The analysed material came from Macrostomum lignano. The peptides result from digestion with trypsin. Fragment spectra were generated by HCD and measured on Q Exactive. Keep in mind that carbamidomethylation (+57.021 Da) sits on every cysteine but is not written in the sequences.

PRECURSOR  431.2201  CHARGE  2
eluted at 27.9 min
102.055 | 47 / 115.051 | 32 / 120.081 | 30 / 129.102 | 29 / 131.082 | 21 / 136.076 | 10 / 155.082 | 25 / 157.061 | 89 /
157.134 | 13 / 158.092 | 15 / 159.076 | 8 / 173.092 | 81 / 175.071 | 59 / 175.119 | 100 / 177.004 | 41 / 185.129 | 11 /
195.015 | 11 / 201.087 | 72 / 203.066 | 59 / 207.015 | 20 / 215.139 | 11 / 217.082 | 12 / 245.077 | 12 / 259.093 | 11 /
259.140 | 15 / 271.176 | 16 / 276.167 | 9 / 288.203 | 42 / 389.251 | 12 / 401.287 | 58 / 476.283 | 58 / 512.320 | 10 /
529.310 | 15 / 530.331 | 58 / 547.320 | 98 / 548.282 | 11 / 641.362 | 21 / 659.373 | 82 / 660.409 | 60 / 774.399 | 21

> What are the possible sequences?
SDEELLR [0.99]

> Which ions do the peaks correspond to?
175.119 [y1], 288.203 [y2], 401.287 [y3], 530.331 [y4], 659.373 [y5], 774.399 [y6], 203.066 [b2], 158.092 [y1-NH3], 271.176 [y2-NH3], 512.320 [y4-H2O], 641.362 [y5-H2O], 175.071 [a2], 102.055 [immonium E]

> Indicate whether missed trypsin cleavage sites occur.
There are none.

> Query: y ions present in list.
y1, y2, y3, y4, y5 and y6.